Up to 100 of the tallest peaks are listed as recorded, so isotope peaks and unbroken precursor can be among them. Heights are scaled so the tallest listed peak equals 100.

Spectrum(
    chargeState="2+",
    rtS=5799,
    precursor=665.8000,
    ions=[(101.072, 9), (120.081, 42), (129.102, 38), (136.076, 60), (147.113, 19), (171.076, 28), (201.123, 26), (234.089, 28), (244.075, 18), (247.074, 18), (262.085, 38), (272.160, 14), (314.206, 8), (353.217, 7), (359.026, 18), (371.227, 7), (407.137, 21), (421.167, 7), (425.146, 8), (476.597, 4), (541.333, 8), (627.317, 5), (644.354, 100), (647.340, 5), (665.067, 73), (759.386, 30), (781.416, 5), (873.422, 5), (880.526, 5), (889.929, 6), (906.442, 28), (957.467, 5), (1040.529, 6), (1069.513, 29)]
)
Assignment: C[Carbamidomethyl]TYFDPIMQR (very likely)
Calculated mass: 1329.5846 Da
Error: +0.7 ppm
Bond coverage: 4 of 9
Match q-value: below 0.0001
Source protein: Peptidase A1 domain-containing protein (asp-14, Q94271)
Position in protein: 347-356
Species: Caenorhabditis elegans
Observed mass: 1329.585 Da
Order not fixed by the main ion series: C1-T2, P6-R10
Ions assigned:
y5: 644.354
imm(Y): 136.076
imm(F): 120.081
b2: 262.085
y6: 759.386
y8: 1069.513
y7: 906.442
a2: 234.089
b3-H2O: 407.137
b2-H2O: 244.075
imm(Q): 101.072
b3: 425.146
y5-NH3: 627.317

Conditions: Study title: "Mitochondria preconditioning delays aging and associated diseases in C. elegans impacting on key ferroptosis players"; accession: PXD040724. The sample was taken from Caenorhabditis elegans. Conditions of this sample: material: whole worms; extract: tryptic digest of worm lysate. Digested with trypsin. The instrument used was Q Exactive.